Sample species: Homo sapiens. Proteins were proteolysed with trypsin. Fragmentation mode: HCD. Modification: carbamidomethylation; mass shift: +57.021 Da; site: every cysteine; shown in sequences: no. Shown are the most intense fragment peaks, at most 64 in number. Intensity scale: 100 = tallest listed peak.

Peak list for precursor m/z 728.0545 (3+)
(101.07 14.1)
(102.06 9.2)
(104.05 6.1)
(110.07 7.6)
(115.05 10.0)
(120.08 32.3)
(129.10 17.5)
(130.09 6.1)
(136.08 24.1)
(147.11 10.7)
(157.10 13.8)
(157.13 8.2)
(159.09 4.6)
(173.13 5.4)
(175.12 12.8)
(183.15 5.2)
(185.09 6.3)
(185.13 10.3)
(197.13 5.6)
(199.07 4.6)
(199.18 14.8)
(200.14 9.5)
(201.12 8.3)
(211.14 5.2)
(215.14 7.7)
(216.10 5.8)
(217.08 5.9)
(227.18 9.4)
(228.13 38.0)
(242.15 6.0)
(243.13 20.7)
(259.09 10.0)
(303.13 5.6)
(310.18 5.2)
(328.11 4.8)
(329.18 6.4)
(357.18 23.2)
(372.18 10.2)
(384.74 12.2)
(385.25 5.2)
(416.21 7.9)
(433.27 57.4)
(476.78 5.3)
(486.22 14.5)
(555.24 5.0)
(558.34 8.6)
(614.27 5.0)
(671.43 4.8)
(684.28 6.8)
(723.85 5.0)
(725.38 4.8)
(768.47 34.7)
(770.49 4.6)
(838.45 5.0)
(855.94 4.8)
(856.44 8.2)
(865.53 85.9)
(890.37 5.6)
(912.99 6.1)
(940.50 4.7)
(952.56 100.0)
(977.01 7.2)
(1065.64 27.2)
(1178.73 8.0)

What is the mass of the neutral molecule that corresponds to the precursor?
By the relation M = (m/z − 1.00728) × 3, M is 2181.142 Da.

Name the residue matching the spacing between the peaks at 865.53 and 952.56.
Difference 87.03, in line with serine (S) (residue mass 87.03).

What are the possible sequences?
{"(+43.01)-ALEESESSQLISPPLAQAIR": "99%"}

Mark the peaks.
101.07 (Imm-Q) | 102.06 (Imm-E) | 115.05 (b(1)) | 157.10 (internal SP-CO) | 157.13 (internal LA-CO) | 173.13 (internal IS-CO) | 175.12 (y(1)) | 183.15 (internal PL-CO) | 185.09 (internal SP) | 185.13 (internal LA) | 199.07 (internal ES-H2O) | 199.18 (internal LI-CO) | 200.14 (a(2)) | 201.12 (internal IS) | 211.14 (internal PL) | 215.14 (internal LE-CO) | 216.10 (internal SQ) | 217.08 (internal ES) | 227.18 (internal LI) | 228.13 (b(2)) | 242.15 (internal QL) | 243.13 (internal LE) | 259.09 (internal EE) | 303.13 (internal SSQ) | 329.18 (a(3)) | 357.18 (b(3)) | 372.18 (internal LEE) | 384.74 (y(7)²⁺) | 416.21 (internal SSQL) | 433.27 (y(8)²⁺) | 476.78 (y(9)²⁺) | 486.22 (b(4)) | 555.24 (b(5)-H2O) | 558.34 (y(5)) | 671.43 (y(6)) | 768.47 (y(7)) | 865.53 (y(8)) | 952.56 (y(9)) | 1065.64 (y(10)) | 1178.73 (y(11))